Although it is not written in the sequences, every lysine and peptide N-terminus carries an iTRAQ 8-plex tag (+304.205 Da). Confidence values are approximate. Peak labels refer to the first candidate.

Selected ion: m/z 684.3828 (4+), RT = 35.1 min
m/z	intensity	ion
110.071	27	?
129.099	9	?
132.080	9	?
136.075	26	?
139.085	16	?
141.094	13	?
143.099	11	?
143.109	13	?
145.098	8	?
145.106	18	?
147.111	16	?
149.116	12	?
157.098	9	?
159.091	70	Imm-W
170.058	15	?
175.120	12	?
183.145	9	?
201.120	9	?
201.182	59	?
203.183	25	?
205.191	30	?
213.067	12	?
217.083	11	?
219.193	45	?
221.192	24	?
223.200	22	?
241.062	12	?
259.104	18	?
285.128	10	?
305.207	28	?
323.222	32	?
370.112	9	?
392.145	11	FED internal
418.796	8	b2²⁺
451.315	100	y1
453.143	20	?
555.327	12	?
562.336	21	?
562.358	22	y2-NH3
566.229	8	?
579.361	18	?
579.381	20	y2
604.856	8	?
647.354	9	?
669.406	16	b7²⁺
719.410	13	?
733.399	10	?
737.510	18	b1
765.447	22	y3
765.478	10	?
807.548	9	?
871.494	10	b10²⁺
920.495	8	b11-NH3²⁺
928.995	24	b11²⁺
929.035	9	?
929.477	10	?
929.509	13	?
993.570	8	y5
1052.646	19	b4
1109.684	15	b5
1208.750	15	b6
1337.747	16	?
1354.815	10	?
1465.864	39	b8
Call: KVSEGVEQFEDIWQK
Estimated confidence: very strong, 99%
Modifications: only the fixed ones
Intensity explained: 36%
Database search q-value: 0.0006
Observed mass: 2733.502 Da

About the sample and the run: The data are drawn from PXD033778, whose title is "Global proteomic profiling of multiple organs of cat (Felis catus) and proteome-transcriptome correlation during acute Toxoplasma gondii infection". The biological source of the sample is Felis catus. Recorded for this sample: time: 7 days post-infection. Digested with trypsin. Acquisition instrument: TripleTOF 5600.